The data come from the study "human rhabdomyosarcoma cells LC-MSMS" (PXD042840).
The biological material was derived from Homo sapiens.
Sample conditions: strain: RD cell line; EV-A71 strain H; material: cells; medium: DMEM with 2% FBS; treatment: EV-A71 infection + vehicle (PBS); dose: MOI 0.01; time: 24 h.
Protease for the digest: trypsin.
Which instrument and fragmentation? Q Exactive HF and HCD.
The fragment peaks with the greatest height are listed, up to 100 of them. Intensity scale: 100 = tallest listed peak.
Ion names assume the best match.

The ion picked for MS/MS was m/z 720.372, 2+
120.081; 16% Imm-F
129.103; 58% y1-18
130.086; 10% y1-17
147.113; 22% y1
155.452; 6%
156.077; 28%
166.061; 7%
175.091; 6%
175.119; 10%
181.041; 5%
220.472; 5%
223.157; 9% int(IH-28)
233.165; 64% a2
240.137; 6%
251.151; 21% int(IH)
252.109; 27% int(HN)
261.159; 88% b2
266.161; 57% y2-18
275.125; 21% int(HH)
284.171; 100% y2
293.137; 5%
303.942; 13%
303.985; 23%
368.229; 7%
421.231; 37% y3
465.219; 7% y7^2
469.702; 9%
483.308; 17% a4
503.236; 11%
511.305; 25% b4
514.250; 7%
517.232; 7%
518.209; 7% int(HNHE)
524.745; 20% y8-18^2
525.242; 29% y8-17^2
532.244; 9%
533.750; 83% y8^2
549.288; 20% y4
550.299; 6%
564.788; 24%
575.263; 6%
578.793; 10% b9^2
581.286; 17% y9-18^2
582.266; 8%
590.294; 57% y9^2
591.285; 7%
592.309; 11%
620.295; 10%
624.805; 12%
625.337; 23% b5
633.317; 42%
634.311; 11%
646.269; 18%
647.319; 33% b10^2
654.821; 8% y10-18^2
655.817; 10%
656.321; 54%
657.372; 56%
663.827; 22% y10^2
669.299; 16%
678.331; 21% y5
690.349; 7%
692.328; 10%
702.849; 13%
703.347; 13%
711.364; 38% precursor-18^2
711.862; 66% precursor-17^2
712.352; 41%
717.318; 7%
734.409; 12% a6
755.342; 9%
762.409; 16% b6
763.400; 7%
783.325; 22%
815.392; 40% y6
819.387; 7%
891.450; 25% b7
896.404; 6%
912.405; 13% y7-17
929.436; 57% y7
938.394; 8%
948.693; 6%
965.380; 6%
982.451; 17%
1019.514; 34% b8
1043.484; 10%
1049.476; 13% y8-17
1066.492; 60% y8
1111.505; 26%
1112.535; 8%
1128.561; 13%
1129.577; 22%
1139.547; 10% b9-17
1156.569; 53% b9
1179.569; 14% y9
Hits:
* LFIHNHEQHHK (almost certain)
PTMs: none
Calculated mass: 1438.7218 Da
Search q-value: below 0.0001
From protein: Procollagen-lysine,2-oxoglutarate 5-dioxygenase 1 (PLOD1, Q02809)
Protein positions: 320-330
Measured neutral mass: 1438.729 Da